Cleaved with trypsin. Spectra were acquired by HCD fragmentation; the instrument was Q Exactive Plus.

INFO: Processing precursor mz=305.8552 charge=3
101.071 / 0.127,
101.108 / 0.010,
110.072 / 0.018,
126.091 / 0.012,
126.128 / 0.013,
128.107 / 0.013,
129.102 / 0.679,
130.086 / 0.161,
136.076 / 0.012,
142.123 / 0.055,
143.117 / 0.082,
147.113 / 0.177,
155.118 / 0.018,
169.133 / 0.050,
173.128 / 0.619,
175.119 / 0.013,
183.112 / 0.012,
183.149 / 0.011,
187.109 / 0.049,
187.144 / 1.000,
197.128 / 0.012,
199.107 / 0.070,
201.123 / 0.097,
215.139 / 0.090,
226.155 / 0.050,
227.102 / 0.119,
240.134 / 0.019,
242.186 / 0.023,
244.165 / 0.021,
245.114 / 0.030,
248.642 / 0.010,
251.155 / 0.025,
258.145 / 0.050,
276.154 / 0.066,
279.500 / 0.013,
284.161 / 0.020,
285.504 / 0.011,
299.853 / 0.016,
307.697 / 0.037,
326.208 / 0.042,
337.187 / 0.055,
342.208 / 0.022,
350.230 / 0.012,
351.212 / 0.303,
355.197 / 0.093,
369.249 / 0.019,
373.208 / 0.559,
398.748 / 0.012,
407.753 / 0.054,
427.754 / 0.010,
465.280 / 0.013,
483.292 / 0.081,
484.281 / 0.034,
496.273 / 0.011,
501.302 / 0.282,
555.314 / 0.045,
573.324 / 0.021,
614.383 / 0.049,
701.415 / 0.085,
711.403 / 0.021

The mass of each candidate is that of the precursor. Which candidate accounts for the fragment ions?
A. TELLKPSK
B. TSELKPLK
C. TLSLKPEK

Choose C, TLSLKPEK. Counting the matched b and y ions gives 2 for A, 2 for B and 12 for C.

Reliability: confident, 99%
Labelled peaks: y1 147.113; y2 276.154; y3 373.208; y3^2 187.109; y4 501.302; y4^2 251.155; y5 614.383; y5^2 307.697; y6 701.415; y6^2 351.212; y7^2 407.753; b2 215.139; y1-18 129.102; y1-17 130.086; y2-18 258.145; y3-18 355.197; y4-18 483.292; y4-17 484.281; y6-18^2 342.208; y7-18^2 398.748; b2-18 197.128; b3-18 284.161; a2 187.144; precursor-18^3 299.853; int(LS-28) 173.128; int(LS-18) 183.112; int(PE-28) 199.107; int(LS) 201.123; int(KP) 226.155; int(PE) 227.102; int(LK) 242.186; K immonium 101.108